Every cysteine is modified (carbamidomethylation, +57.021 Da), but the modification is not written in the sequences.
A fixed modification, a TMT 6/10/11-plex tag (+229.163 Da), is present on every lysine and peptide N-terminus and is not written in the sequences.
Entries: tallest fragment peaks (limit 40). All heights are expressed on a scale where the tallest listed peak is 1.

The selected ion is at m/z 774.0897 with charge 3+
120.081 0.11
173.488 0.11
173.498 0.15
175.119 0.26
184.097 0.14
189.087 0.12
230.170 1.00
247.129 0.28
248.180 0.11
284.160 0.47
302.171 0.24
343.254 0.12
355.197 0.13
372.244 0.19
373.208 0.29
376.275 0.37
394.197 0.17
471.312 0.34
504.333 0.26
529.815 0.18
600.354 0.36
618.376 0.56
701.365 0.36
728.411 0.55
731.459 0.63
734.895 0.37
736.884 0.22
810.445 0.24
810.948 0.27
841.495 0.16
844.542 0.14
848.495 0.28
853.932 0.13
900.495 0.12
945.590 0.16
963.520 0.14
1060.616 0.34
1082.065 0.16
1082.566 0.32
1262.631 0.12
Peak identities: y1 175.119; y7 848.495; y8 963.520; y11 1262.631; y12++ 810.445; b1 343.254; b4 701.365; b5++ 529.815; b9++ 736.884; b11++ 853.932; imm(F) 120.081; intact tag 230.170; y12++ isotope 810.948
Proposed peptide: LNEDKPSDDFSVVLQR [highly likely]
PTMs: only the fixed ones; Elemental formula: C96[13C]8H168N24[15N]2O33; Error: -0.2 ppm; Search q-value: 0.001; Specificity: one end was not made by the enzyme

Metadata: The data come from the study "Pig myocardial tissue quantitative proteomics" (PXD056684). The sample analysed here came from Sus scrofa domesticus. Sample details: strain: Large White; material: myocardial tissue. Enzyme used for proteolysis: trypsin. For these measurements the instrument was Orbitrap Fusion and fragmentation was done by HCD.